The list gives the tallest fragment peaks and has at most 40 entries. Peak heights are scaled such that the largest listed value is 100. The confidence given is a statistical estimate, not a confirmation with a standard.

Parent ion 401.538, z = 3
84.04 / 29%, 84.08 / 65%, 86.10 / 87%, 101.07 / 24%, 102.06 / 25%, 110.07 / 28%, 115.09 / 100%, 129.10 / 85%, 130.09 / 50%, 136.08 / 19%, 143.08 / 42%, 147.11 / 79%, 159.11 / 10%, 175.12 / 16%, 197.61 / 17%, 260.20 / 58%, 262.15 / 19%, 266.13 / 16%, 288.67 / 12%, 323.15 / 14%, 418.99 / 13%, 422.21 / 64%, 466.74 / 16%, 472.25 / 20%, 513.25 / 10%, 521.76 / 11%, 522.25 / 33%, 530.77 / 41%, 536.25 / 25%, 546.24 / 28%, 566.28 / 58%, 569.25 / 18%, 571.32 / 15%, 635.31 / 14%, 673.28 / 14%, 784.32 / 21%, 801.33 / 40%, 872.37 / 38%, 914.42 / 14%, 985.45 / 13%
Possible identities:
1. AAQEREEELK - confident, 99%
Modifications: none
Calculated monoisotopic mass: 1201.5939 Da
Explained intensity: 62%
Backbone bonds with an ion: 5 of 9
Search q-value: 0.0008
Source protein: PALM2-AKAP2 fusion protein (PALM2AKAP2, Q9Y2D5)
Protein positions: 959-968
Taxon: Homo sapiens
Residues the ladder does not order: E4-E8
Assignments: 115.09 [a2+], 86.10 [imm(L/I)], 129.10 [y1-H2O+], 147.11 [y1+], 84.08 [imm(K-NH3)], 566.28 [y9++], 260.20 [y2+], 130.09 [y1-NH3+], 143.08 [b2+], 530.77 [y8++], 522.25 [y8-NH3++], 84.04 [imm(E-H2O)], 102.06 [imm(E)], 101.07 [imm(Q)], 466.74 [y7++], 521.76 [y8-H2O++]

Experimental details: Sample species: Homo sapiens. Protease used: trypsin. Spectra were recorded on Q Exactive HF using HCD fragmentation.